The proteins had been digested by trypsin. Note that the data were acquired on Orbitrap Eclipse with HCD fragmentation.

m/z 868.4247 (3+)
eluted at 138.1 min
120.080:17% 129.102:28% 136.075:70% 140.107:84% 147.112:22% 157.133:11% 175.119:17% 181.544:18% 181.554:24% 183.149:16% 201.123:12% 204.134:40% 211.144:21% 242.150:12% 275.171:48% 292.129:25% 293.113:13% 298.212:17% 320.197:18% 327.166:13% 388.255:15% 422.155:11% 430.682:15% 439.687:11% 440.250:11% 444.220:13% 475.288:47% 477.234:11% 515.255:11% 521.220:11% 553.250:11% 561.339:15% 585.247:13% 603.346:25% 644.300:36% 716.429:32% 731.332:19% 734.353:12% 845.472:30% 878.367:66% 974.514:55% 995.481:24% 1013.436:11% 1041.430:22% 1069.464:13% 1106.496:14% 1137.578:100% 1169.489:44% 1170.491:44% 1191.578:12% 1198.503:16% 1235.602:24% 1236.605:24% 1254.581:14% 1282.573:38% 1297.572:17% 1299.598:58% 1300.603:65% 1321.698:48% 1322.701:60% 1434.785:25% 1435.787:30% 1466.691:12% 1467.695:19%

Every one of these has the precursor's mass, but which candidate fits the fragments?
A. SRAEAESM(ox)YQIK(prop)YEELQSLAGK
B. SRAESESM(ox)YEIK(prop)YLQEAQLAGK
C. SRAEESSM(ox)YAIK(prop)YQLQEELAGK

A, SRAEAESM(ox)YQIK(prop)YEELQSLAGK. The b and y ions that match come to 24 for A, 5 for B and 5 for C.

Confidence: 90%
Ions assigned:
| m/z | ion |
|---|---|
| 129.102 | y1-H2O+ |
| 136.075 | immonium Y |
| 147.112 | y1+ |
| 201.123 | int SL |
| 204.134 | y2+ |
| 242.150 | int QI |
| 275.171 | y3+ |
| 292.129 | int YQ |
| 293.113 | int YE |
| 298.212 | int IK(prop) |
| 388.255 | y4+ |
| 422.155 | int YEE |
| 430.682 | b8-H2O++ |
| 439.687 | b8++ |
| 444.220 | b4+ |
| 475.288 | y5+ |
| 477.234 | int K(prop)YE |
| 515.255 | b5+ |
| 521.220 | b9++ |
| 585.247 | b10++ |
| 603.346 | y6+ |
| 644.300 | b6+ |
| 716.429 | y7+ |
| 731.332 | b7+ |
| 845.472 | y8+ |
| 878.367 | b8+ |
| 974.514 | y9+ |
| 1013.436 | a9+ |
| 1041.430 | b9+ |
| 1137.578 | y10+ |
| 1169.489 | b10+ |
| 1170.491 | b10+ isotope |
| 1191.578 | b20-H2O++ |
| 1254.581 | a11+ |
| 1282.573 | b11+ |
| 1321.698 | y11+ |
| 1322.701 | y11+ isotope |
| 1434.785 | y12+ |
| 1435.787 | y12+ isotope |
| 1466.691 | b12+ |
| 1467.695 | b12+ isotope |